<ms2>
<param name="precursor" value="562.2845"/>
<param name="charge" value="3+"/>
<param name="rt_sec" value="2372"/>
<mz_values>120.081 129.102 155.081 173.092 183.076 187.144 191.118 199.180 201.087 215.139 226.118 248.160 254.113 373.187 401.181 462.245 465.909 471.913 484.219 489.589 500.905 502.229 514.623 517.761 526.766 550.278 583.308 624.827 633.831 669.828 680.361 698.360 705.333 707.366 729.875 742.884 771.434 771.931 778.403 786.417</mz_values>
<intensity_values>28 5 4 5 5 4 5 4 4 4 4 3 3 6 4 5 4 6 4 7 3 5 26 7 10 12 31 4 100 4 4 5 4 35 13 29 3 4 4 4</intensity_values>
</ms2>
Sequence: EAAFTLEDKGDLFTK (confident, 99%)
Error: -2.3 ppm
Matched intensity: 74%
Peak annotations:
m/z 120.081: imm(F)
m/z 129.102: y1-H2O
m/z 173.092: a2
m/z 183.076: b2-H2O
m/z 187.144: internal TL-CO
m/z 201.087: b2
m/z 215.139: internal TL
m/z 248.160: y2
m/z 254.113: b3-H2O
m/z 401.181: b4-H2O
m/z 462.245: y8++
m/z 471.913: y12+++
m/z 502.229: b5-H2O
m/z 517.761: y9-H2O++
m/z 526.766: y9++
m/z 583.308: y10++
m/z 624.827: y11-H2O++
m/z 633.831: y11++
m/z 680.361: y6
m/z 698.360: y12-H2O++
m/z 707.366: y12++
m/z 742.884: y13++
m/z 778.403: y14++

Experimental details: For these spectra the fragmentation method was HCD. No biological sample was used; the peptides were synthesised.